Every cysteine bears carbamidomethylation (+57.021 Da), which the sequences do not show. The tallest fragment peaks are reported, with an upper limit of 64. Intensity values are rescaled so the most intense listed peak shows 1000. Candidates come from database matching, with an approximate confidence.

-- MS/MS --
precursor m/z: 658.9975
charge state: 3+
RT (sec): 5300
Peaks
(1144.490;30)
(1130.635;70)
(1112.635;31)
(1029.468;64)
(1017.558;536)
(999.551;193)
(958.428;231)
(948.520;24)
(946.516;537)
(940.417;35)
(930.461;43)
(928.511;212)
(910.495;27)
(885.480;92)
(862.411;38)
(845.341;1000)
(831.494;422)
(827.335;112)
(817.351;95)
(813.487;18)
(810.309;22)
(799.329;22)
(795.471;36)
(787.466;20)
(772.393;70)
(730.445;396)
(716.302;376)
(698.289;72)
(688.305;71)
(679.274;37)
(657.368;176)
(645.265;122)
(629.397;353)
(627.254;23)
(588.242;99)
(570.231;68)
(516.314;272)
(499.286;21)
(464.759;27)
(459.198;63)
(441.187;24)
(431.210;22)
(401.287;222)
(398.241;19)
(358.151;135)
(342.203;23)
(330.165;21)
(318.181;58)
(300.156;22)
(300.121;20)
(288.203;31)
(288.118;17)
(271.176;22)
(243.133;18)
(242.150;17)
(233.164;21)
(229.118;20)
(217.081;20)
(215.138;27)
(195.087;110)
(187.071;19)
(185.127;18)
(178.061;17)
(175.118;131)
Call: GHYTEGAELADTTLDLIR [confident]
PTMs: none | Precursor error: +0.6 ppm | Explained intensity: 89% | Backbone bonds with an ion: 16 of 17 | Residues whose order the peaks leave open: G1-H2
Peak identities:
y1	175.118
LA internal	185.127
EG internal	187.071
b2	195.087
TL internal	215.138
DT internal	217.081
LD internal	229.118
EL internal	243.133
y2-NH3	271.176
TEG internal	288.118
y2	288.203
LAD internal	300.156
TLD internal	330.165
LDL internal	342.203
b3	358.151
y3	401.287
DTTL internal	431.210
b4-H2O	441.187
b4	459.198
y8-H2O²⁺	464.759
y4-NH3	499.286
y4	516.314
b5-H2O	570.231
b5	588.242
b6-H2O	627.254
y5	629.397
b6	645.265
a7	688.305
b7-H2O	698.289
b7	716.302
y6	730.445
y7-H2O	813.487
a8	817.351
b8-H2O	827.335
y7	831.494
b8	845.341
y8-H2O	928.511
b9-H2O	940.417
y8	946.516
b9	958.428
y9-H2O	999.551
y9	1017.558
b10	1029.468
y10-H2O	1112.635
y10	1130.635
b11	1144.490

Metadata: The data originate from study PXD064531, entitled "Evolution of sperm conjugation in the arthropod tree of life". Experimental condition: organism: Cuerna striata; material: spermatostyles (pooled from several males); extract: SDS-PAGE gel slice, in-gel tryptic digest; fraction: gel slice 2. The peptides come from proteins digested with trypsin. Which instrument? Orbitrap Fusion Lumos.